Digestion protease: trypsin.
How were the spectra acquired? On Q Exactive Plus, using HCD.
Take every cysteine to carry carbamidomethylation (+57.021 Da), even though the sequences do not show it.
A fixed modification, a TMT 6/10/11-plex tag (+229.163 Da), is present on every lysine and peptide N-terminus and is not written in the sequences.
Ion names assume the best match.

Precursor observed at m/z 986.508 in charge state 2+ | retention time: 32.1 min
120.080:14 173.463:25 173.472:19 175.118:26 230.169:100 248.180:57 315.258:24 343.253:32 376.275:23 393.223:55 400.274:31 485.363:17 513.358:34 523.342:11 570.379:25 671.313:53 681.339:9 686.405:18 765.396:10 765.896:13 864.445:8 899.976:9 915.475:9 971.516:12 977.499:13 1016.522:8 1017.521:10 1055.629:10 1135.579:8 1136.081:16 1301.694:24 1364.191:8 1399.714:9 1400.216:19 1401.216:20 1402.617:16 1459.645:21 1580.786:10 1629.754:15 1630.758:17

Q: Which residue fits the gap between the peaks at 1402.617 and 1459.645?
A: That is a gap of 57.028, so it matches glycine (G) (residue mass 57.021).

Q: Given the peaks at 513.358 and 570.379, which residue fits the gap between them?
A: They sit 57.021 apart, and that matches glycine (G) (residue mass 57.021).

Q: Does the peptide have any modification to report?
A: No, nothing to report.

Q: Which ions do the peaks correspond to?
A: {"175.118": "y1 +R", "393.223": "y3 +AF", "671.313": "y5 +YD", "1402.617": "y12", "1459.645": "y13 +G", "1629.754": "y15 +GL", "343.253": "b1 +I", "400.274": "b2 +G", "513.358": "b3 +L", "570.379": "b4 +G", "1055.629": "b9", "1301.694": "b11 +MD", "315.258": "a1", "485.363": "a3", "977.499": "precursor-H2O++", "120.080": "imm(F)", "230.169": "intact tag", "1630.758": "y15 iso1"}

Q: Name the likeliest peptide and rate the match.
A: IGLGPSTSLMDYDAFR
Confidence in the match: 99%